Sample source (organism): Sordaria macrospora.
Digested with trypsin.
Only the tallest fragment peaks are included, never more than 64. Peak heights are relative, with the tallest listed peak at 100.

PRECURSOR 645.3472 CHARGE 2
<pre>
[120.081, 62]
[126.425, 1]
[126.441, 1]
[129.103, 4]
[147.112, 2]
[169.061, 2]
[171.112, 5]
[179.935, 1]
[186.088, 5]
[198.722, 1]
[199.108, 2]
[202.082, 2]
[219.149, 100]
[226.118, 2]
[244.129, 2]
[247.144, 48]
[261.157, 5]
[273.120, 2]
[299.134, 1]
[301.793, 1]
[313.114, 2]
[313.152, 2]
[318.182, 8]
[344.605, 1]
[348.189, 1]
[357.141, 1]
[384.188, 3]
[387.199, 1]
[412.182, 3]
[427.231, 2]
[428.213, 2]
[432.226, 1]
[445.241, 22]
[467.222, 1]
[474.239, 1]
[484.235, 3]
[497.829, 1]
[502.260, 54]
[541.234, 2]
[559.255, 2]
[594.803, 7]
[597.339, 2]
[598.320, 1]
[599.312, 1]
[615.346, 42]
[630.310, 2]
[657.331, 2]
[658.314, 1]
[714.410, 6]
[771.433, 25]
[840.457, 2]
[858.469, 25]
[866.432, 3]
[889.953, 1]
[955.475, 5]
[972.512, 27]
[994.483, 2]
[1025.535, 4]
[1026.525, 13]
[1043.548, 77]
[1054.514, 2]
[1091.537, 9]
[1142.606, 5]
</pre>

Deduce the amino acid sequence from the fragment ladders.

In neutral form, the 2+ precursor at m/z 645.3472 has a mass of 1288.680 Da.

y-ion series, C-terminus onward, starting at 19.018 (water plus a proton):
y1 147.112: +128.094 = K
y2 261.157: +114.045 = N
y3 348.189: +87.032 = S
y4 445.241: +97.052 = P
y5 502.260: +57.019 = G
y6 615.346: +113.086 = L/I
y7 714.410: +99.064 = V
y8 771.433: +57.023 = G
y9 858.469: +87.036 = S
y10 972.512: +114.043 = N
y11 1043.548: +71.036 = A
y12 1142.606: +99.058 = V
The whole peptide (MH+) lies 147.08 above the last y ion, matching F

We read the b series from the N-terminus, starting from a proton (1.007):
b2 247.144: +246.137 = a mass that would fit F + V
b3 318.182: +71.038 = A
b4 432.226: +114.044 = N

Matched peptide: FVANSGVLGPSNK. Calculated mass: 1288.678 Da. These steps cannot tell L from I.

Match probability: 99%
Assigned peaks:
- y1+ +K, 147.11
- y2+ +N, 261.16
- y3+ +S, 348.19
- y4+ +P, 445.24
- y5+ +G, 502.26
- y6+ +L, 615.35
- y7+ +V, 714.41
- y8+ +G, 771.43
- y9+ +S, 858.47
- y10+ +N, 972.51
- y11+ +A, 1043.55
- y12+ +V, 1142.61
- b2+ +FV, 247.14
- b3+ +A, 318.18
- b4+ +N, 432.23
- y1-H2O+, 129.10
- y2-NH3+, 244.13
- y4-H2O+, 427.23
- y4-NH3+, 428.21
- y6-H2O+, 597.34
- y6-NH3+, 598.32
- y9-H2O+, 840.46
- y10-NH3+, 955.48
- y11-H2O+, 1025.54
- y11-NH3+, 1026.53
- b6-NH3+, 559.26
- b7-H2O+, 657.33
- b7-NH3+, 658.31
- a2+, 219.15
- int VA, 171.11
- int AN, 186.09
- int NS, 202.08
- int ANS, 273.12
- int PSN, 299.13
- F immonium, 120.08